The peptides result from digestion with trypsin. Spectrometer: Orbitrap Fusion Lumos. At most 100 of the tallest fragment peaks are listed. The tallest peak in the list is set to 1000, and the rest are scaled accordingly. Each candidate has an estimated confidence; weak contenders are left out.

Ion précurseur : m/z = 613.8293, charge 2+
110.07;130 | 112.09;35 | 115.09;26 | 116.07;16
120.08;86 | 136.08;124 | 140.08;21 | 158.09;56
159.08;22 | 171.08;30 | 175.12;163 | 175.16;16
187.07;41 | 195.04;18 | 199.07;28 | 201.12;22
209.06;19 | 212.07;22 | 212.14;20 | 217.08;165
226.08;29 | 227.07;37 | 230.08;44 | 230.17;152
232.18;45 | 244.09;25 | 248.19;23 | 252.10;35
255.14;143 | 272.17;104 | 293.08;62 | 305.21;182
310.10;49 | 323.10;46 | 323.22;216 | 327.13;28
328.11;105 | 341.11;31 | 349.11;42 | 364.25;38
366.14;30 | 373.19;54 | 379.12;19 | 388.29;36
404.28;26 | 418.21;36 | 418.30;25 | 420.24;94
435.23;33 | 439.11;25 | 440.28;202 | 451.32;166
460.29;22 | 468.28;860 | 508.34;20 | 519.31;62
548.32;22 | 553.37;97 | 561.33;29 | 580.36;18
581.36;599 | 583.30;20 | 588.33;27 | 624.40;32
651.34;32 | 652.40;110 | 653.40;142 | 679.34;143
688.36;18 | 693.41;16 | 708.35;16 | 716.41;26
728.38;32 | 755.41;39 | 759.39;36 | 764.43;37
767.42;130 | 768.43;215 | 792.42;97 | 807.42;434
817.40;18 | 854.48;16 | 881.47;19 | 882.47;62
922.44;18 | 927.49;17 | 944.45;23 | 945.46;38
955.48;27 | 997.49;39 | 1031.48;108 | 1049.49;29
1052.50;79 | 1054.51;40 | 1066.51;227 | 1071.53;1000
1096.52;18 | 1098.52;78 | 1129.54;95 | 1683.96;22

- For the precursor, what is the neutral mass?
  It comes to 1225.644 Da, via (m/z − 1.00728) × 2.

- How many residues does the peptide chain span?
  A total of 7 residues.

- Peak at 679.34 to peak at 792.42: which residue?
  The interval measures 113.08 and matches leucine or isoleucine (L/I), residue mass 113.08.

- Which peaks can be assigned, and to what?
  175.12	y1 +R
272.17	y2 +P
435.23	y3 +Y
548.32	y4 +L
708.35	y5 +C[Carbamidomethyl]
807.42	y6 +V
420.24	b1 +[TMTpro]-D
519.31	b2 +V
679.34	b3 +C[Carbamidomethyl]
792.42	b4 +L
955.48	b5 +Y
158.09	y1-NH3
255.14	y2-NH3
418.21	y3-NH3
651.34	a3
764.43	a4
927.49	a5
112.09	imm. R-NH3
136.08	imm. Y
305.21	intact tag

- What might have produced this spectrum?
  [TMTpro]-DVC[Carbamidomethyl]LYPR [0.99]

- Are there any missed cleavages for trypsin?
  Zero missed sites.

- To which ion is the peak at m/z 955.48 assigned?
  Assignment for m/z 955.48: b5, i.e. the first 5 residues (DVCLY), charge 1+.

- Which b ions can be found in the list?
  b1, b2, b3, b4 and b5.

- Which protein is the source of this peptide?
  Asparagine--tRNA ligase, cytoplasmic (Nars1, Q8BP47), residues 546 to 552.